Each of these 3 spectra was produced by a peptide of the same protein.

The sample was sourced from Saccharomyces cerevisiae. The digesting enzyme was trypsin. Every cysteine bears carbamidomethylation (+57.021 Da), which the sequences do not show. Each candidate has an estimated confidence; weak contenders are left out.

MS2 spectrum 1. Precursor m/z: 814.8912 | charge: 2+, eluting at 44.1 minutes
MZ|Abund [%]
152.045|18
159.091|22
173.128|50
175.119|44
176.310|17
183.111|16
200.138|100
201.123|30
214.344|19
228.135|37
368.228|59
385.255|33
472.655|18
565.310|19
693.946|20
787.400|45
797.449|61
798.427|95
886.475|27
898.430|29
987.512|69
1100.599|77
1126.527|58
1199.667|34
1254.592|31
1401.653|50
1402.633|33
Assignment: NIFQNNGFENIYR
Match probability: 99%
Peak labels: 175.119: y1 +R, 565.310: y4 +NIY, 1126.527: y9, 1254.592: y10 +Q, 1401.653: y11 +F, 228.135: b2 +NI, 200.138: a2

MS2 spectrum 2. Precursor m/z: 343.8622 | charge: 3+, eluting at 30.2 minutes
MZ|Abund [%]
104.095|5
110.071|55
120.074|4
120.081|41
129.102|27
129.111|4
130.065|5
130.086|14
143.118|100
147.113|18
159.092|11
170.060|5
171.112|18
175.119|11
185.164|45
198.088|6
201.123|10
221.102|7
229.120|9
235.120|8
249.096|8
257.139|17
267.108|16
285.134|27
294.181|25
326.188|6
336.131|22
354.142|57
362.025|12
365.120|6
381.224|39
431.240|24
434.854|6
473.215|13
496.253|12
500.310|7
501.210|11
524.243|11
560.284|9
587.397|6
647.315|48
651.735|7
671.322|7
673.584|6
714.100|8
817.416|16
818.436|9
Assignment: VLGLSEHFK
Match probability: 99%
Peak labels: 147.113: y1 +K, 294.181: y2 +F, 431.240: y3 +H, 560.284: y4 +E, 647.315: y5 +S, 817.416: y7 +GL, 129.102: y1-H2O, 130.086: y1-NH3, 185.164: a2, 336.131: int SEH-H2O, 354.142: int SEH, 501.210: int SEHF, 110.071: H immonium, 120.081: F immonium

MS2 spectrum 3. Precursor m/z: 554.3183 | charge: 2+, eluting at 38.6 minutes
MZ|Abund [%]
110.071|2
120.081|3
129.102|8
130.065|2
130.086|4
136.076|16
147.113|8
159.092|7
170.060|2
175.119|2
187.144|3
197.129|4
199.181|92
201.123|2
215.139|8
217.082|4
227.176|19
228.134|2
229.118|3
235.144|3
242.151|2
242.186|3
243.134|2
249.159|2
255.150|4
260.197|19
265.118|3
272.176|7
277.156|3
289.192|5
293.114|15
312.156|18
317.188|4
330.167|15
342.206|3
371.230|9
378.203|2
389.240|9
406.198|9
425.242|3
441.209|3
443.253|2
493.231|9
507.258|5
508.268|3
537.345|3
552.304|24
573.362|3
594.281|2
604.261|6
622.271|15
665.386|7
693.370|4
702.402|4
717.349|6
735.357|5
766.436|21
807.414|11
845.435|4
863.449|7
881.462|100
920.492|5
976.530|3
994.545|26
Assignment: IIDTIYELK
Match probability: 99%
Peak labels: 147.113: y1 +K, 260.197: y2 +L, 389.240: y3 +E, 552.304: y4 +Y, 665.386: y5 +I, 766.436: y6 +T, 881.462: y7 +D, 994.545: y8 +I, 227.176: b2 +II, 342.206: b3 +D, 443.253: b4 +T, 129.102: y1-H2O, 130.086: y1-NH3, 242.186: y2-H2O, 371.230: y3-H2O, 863.449: y7-H2O, 976.530: y8-H2O, 425.242: b4-H2O, 199.181: a2, 187.144: int TI-CO, 197.129: int TI-H2O, 201.123: int ID-CO, 215.139: int TI, 217.082: int DT, 229.118: int ID, 243.134: int EL, 249.159: int IY-CO, 265.118: int YE-CO, 277.156: int IY, 293.114: int YE, 312.156: int IDT-H2O, 330.167: int IDT, 378.203: int TIY, 406.198: int IYE, 493.231: int DTIY, 136.076: Y immonium

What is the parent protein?
Aspartate aminotransferase, mitochondrial (AAT1, Q01802).

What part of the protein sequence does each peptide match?
VLGLSEHFK (31-39), NIFQNNGFENIYR (160-172), IIDTIYELK (230-238).

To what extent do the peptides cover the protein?
31/451 residues (7%).